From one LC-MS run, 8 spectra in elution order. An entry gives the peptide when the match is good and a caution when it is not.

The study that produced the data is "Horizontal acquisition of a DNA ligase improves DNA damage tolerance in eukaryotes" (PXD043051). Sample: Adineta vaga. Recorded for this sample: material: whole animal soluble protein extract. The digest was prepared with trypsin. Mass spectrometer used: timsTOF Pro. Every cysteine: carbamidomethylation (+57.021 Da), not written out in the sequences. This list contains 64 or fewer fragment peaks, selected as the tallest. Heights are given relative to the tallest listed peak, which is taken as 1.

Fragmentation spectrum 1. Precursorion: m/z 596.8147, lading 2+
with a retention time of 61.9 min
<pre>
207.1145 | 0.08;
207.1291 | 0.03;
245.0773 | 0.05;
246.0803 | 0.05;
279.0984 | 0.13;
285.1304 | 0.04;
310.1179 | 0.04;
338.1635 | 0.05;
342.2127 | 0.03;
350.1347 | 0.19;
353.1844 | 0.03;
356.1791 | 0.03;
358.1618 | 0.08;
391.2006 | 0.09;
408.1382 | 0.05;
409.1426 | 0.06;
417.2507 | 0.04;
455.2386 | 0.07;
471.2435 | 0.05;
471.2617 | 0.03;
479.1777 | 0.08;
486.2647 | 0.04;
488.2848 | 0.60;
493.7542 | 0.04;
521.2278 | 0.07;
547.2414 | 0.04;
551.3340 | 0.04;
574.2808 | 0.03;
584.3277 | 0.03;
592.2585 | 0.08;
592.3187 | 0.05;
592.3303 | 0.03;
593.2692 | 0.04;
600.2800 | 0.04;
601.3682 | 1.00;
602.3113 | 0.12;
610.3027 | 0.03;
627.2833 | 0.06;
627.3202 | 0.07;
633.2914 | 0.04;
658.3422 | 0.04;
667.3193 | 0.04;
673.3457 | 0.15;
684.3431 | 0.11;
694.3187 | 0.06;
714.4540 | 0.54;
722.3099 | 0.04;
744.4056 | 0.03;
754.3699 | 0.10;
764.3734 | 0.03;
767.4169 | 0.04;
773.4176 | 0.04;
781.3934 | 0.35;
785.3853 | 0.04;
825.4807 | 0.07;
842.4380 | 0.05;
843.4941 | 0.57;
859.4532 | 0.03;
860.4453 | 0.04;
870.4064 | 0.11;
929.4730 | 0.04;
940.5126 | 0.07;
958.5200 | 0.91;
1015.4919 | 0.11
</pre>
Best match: AYDELIELAR (prob. 0.90)
What each peak is: 207.11: a2 | 245.08: int. DE | 279.10: int. YD | 342.21: y3-17 | 350.13: b3 | 358.16: int. DEL | 408.14: int. YDE | 471.24: int. DELI | 471.26: y4-17 | 479.18: b4 | 488.28: y4 | 521.23: int. YDEL | 592.26: b5 | 601.37: y5 | 714.45: y6 | 825.48: y7-18 | 843.49: y7 | 940.51: y8-18 | 958.52: y8
Probable second peptide in the scan: HFAVFAVSFPGHDSLR, 3+, precursor 596.31. Ions: 455.24: b4 | 602.31: b5 | 627.32: y5 | 673.35: b6 | 684.34: y6 | 781.39: y7 | 1015.49: y9

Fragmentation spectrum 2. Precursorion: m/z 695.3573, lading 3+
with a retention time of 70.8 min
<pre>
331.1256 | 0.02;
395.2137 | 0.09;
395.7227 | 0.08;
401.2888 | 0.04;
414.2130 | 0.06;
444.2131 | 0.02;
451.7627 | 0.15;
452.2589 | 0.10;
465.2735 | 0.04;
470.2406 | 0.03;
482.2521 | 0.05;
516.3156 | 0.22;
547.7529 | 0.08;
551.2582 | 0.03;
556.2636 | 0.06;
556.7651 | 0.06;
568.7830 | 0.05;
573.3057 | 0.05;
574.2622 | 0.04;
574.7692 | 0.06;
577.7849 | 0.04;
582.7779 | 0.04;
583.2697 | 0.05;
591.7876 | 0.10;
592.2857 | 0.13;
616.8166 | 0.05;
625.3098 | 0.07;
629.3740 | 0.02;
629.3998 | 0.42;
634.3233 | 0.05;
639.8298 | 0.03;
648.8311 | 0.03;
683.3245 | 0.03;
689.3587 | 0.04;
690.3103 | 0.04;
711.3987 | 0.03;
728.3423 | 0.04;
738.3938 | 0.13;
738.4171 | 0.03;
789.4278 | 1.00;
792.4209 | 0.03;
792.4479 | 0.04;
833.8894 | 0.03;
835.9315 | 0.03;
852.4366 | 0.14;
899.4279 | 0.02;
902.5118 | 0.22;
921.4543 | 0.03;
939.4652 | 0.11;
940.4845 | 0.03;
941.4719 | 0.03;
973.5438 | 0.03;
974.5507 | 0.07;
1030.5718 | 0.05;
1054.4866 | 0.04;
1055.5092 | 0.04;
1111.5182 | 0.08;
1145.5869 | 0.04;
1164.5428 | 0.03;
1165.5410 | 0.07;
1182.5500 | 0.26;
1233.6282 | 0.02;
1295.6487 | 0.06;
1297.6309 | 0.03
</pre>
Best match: VFHPNISSNGEICLDILR (prob. 0.85)
What each peak is: 395.21: y6^2+ | 401.29: y3 | 451.76: y7^2+ | 516.32: y4 | 582.78: b11-18^2+ | 583.27: b11-17^2+ | 591.79: b11^2+ | 592.29: b11^2+ 13C | 629.40: y5 | 689.36: prec-18^3+ | 728.34: b13^2+ | 789.43: y6 | 833.89: b15-17^2+ | 902.51: y7 | 1164.54: b11-18 | 1165.54: b11-17 | 1182.55: b11 | 1295.65: b12

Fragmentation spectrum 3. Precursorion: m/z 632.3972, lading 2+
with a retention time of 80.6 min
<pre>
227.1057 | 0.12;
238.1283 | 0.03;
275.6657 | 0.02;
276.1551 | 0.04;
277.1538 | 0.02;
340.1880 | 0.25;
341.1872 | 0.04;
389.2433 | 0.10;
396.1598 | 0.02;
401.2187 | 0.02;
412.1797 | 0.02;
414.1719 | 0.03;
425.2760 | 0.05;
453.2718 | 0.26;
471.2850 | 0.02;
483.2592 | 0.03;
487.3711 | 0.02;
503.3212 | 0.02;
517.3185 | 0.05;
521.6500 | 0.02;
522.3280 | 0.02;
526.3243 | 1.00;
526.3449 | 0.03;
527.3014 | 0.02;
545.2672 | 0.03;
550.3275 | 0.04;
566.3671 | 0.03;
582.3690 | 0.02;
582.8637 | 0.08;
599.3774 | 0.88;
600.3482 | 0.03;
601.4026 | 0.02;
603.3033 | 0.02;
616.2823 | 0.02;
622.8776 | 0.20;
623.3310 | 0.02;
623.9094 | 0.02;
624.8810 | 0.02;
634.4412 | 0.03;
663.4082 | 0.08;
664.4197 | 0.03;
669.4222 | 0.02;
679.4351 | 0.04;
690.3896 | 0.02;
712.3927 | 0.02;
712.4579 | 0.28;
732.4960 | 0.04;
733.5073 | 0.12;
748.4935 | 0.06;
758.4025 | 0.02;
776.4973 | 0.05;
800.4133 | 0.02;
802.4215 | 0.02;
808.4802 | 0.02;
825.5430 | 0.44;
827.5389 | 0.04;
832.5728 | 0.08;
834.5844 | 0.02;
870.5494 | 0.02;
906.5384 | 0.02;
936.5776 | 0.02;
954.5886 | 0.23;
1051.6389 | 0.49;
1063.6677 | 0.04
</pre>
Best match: VLPEIIPILEK (prob. 0.98)
What each peak is: 276.16: y2 | 340.19: int. LPE | 389.24: y3 | 453.27: int. LPEI | 517.32: y9-18^2+ | 526.32: y9^2+ | 582.86: y10^2+ | 599.38: y5 | 663.41: int. PEIIPI | 712.46: y6 | 825.54: y7 | 936.58: y8-18 | 954.59: y8 | 1051.64: y9

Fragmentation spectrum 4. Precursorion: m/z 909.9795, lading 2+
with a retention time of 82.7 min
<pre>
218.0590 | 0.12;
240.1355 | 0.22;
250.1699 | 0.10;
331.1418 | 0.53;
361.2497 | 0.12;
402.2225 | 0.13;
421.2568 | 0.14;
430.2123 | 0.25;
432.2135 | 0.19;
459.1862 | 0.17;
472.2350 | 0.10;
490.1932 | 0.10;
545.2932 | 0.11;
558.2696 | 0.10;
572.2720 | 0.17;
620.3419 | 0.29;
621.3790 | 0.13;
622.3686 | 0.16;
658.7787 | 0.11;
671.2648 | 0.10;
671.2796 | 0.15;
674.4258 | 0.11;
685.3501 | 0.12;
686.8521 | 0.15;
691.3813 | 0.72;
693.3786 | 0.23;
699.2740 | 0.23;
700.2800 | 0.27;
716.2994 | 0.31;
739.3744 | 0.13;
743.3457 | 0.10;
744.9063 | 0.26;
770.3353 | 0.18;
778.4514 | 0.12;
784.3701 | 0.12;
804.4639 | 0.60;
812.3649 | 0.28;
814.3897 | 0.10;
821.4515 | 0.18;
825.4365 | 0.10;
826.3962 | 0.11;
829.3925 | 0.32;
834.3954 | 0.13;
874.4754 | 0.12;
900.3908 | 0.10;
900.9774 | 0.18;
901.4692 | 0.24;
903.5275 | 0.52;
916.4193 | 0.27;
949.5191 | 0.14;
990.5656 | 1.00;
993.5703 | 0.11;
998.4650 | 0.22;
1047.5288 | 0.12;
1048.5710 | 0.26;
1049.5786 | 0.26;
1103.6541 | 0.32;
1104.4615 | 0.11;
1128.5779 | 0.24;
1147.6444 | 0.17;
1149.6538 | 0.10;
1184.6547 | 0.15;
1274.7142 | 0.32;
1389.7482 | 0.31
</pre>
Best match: no reliable match

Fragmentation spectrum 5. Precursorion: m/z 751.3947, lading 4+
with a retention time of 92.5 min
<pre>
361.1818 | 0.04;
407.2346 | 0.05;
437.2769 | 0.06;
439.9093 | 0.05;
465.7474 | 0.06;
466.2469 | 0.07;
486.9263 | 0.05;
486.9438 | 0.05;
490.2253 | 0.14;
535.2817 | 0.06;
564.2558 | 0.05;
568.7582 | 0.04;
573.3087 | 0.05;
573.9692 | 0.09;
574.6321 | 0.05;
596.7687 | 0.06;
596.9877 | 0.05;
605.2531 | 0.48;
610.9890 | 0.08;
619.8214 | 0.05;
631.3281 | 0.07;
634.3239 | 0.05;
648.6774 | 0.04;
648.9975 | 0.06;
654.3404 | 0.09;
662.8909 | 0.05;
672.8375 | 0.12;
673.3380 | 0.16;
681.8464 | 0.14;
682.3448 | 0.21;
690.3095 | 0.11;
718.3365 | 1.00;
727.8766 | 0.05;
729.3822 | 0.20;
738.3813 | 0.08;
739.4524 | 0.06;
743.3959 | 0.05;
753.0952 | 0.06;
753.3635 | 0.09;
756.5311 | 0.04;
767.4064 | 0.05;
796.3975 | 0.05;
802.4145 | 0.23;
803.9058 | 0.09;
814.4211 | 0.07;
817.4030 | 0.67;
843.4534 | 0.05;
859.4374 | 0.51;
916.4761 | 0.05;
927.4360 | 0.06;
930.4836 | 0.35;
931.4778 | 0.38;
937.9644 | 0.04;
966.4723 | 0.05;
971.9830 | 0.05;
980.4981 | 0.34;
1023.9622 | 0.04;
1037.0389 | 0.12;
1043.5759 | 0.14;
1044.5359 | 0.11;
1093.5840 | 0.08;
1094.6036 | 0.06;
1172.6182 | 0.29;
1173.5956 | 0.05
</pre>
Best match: LVEHISRTAGFSLTQLRYLVIDEADR (prob. 0.60)
What each peak is: 361.18: y3 | 465.75: y8^2+ | 490.23: y4 | 605.25: y5 | 718.34: y6 | 817.40: y7 | 930.48: y8

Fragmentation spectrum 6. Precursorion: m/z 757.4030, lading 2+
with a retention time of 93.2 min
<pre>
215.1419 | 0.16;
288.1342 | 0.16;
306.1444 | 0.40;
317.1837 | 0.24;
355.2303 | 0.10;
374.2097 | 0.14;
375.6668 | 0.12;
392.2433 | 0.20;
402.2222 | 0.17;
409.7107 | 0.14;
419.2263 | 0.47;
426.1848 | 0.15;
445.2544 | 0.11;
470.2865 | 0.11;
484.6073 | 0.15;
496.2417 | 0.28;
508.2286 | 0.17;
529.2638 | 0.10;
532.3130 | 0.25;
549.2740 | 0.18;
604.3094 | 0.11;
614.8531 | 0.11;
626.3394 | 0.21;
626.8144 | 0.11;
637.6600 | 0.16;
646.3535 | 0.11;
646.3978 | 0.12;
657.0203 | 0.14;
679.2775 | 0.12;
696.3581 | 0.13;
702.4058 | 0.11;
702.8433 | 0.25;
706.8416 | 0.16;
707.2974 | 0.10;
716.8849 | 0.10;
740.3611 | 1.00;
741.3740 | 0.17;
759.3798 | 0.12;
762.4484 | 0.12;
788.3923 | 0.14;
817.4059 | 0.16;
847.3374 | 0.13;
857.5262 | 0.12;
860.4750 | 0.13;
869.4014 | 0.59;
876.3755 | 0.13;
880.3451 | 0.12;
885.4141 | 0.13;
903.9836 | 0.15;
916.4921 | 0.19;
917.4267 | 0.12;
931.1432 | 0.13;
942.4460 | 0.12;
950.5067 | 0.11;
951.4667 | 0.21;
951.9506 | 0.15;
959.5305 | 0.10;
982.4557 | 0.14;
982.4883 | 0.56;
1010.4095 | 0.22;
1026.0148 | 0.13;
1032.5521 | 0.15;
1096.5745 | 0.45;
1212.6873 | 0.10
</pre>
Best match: GFTLIIEPFFDSK (prob. 0.90)
What each peak is: 288.13: b3-18 | 306.14: b3 | 419.23: b4 | 496.24: y4 | 532.31: b5 | 646.35: y11-18^2+ | 740.36: y6 | 869.40: y7 | 982.49: y8

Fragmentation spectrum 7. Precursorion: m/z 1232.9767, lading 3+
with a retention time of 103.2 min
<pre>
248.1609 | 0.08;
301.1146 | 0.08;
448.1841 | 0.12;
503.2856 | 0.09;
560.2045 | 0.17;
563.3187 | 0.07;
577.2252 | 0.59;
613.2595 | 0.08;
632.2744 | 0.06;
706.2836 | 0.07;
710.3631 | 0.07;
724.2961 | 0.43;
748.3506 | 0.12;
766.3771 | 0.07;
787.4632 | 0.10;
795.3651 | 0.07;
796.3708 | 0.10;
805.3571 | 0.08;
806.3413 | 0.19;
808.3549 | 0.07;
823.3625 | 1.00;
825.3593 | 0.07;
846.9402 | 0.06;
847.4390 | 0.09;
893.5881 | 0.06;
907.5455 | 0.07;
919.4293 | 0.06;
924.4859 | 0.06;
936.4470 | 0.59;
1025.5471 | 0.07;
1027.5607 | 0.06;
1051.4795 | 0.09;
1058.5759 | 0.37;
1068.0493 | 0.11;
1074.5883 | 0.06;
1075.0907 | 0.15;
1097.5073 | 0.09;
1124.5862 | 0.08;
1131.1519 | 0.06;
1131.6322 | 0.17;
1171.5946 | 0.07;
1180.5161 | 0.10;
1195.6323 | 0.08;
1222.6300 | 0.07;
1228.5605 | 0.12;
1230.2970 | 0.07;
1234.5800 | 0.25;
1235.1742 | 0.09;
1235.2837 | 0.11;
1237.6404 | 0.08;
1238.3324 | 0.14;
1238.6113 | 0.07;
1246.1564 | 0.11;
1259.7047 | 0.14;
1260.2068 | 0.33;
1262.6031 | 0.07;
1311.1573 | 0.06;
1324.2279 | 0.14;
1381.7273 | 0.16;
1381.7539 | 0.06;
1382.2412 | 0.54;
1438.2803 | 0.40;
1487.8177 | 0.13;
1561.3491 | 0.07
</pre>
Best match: unassigned

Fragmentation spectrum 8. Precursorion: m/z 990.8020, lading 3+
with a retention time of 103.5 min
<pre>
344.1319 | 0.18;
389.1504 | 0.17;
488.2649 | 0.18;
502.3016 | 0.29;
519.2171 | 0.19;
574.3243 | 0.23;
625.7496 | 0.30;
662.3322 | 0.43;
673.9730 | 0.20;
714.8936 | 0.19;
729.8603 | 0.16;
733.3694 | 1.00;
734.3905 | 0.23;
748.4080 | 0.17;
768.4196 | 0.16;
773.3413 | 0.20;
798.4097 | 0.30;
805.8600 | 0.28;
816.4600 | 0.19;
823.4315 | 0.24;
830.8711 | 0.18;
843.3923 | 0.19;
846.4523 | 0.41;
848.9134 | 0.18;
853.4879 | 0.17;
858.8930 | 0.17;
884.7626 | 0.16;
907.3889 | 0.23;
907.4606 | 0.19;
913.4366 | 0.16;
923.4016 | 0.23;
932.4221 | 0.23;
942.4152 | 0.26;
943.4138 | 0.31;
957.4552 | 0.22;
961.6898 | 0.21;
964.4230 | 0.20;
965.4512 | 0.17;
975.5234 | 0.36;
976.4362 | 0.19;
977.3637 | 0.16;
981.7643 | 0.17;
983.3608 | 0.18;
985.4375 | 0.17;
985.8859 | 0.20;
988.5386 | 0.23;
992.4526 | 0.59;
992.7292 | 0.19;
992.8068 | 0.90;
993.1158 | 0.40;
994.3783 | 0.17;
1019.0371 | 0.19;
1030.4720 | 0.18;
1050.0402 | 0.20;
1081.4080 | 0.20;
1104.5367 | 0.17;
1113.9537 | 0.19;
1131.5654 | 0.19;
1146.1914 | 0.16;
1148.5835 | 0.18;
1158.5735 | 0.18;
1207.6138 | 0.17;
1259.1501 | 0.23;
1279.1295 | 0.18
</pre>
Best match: MESMQQQMSWIEVQFLQIACDVLR (prob. 0.90)
What each peak is: 502.30: y4 | 662.33: y5 | 733.37: y6 | 846.45: y7 | 977.36: b8-17 | 994.38: b8 | 1081.41: b9